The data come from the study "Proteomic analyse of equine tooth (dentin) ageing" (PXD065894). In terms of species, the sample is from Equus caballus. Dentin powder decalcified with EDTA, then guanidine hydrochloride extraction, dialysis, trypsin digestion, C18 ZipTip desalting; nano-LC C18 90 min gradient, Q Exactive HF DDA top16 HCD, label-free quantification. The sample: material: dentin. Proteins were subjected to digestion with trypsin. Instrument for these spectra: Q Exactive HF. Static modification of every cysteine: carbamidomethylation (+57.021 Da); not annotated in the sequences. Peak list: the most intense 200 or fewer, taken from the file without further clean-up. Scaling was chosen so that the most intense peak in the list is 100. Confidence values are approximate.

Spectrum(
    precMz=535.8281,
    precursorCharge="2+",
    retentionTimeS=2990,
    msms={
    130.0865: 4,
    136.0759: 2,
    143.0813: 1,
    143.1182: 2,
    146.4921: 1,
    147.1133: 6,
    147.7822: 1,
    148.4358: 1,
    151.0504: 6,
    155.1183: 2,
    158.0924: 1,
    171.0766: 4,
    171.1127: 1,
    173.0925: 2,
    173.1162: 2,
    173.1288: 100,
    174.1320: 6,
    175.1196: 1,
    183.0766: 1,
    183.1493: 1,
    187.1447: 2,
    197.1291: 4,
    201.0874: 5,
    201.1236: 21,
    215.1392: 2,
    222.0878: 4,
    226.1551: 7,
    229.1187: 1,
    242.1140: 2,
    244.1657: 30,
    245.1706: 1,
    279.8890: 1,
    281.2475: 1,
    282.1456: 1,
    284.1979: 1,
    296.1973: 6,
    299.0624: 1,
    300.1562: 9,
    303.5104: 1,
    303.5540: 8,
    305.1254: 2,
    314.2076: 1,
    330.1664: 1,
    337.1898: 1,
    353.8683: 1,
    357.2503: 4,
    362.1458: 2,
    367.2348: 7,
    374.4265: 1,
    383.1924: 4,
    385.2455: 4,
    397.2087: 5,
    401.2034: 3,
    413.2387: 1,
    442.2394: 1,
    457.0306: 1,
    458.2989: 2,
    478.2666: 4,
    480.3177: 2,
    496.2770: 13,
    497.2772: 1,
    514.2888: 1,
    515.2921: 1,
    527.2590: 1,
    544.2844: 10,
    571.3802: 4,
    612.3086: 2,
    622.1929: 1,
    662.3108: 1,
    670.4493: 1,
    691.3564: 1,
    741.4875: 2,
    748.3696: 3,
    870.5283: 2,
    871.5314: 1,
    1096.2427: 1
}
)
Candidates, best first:
- TVQ(+0.98)AVLTIPK [0.99]
Modified residues: deamidation on Q3 | Calculated monoisotopic mass: 1069.6383 Da | Intensity explained: 69% | Bonds covered: 8 of 9 | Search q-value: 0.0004 | Order taken from the database: T1-V2
Assigned peaks: {"147.11": "y1", "244.17": "y2", "357.25": "y3", "458.30": "y4", "571.38": "y5", "670.45": "y6", "741.49": "y7", "870.53": "y8", "201.12": "b2", "330.17": "b3", "401.20": "b4", "130.09": "y1-NH3", "226.16": "y2-H2O", "383.19": "b4-H2O", "173.13": "a2", "143.12": "AV-CO internal", "171.11": "AV internal", "173.09": "Q(+0.98)A-CO internal", "187.14": "LT-CO internal", "197.13": "LT-H2O internal", "201.09": "Q(+0.98)A internal", "215.14": "LT internal", "229.12": "VQ(+0.98) internal", "284.20": "AVL internal", "296.20": "VLT-H2O internal", "300.16": "VQ(+0.98)A internal", "314.21": "VLT internal", "385.25": "AVLT internal", "413.24": "Q(+0.98)AVL internal", "174.13": "a2 isotope", "245.17": "y2 isotope", "871.53": "y8 isotope"}